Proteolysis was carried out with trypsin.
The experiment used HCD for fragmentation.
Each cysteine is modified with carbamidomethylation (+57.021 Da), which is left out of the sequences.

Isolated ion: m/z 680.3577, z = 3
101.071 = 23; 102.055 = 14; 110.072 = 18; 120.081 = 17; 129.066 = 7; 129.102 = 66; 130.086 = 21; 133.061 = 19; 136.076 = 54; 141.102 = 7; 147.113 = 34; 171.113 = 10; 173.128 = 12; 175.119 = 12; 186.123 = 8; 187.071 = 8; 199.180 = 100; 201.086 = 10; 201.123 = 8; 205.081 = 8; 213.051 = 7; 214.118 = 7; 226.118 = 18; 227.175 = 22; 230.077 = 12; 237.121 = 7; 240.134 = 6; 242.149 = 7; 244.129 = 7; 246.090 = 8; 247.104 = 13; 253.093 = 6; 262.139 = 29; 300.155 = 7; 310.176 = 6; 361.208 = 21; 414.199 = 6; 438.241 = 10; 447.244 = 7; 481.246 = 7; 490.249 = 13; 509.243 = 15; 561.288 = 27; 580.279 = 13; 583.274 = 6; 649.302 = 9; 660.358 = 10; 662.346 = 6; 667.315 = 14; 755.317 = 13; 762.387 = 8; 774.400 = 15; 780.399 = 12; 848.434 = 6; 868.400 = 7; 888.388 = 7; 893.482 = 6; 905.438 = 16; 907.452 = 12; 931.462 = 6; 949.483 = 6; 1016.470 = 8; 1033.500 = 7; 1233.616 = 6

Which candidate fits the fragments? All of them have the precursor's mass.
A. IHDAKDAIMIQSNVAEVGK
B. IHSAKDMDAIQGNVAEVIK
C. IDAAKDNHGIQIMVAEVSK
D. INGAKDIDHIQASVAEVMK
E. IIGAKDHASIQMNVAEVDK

E

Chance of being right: 99%
Assignments: 199.180: a2, 129.102: y1-H2O, 147.113: y1, 262.139: y2, 561.288: y5, 101.071: imm Q, 227.175: b2, 361.208: y3, 130.086: y1-NH3, 110.072: imm H, 905.438: y8, 774.400: y7, 102.055: imm E, 490.249: y4, 173.128: internal SI-CO, 660.358: y6, 201.086: internal AE, 171.113: internal IG, 438.241: b9-H2O^2, 186.123: internal NV-CO, 246.090: internal MN, 1016.470: y9-NH3, 201.123: internal SI, 447.244: b9^2, 242.149: internal IQ, 214.118: internal NV, 244.129: y2-H2O, 1033.500: y9, 300.155: internal VAE, 129.066: internal GA, 253.093: internal DH, 1233.616: y11, 893.482: b9, 414.199: internal NVAE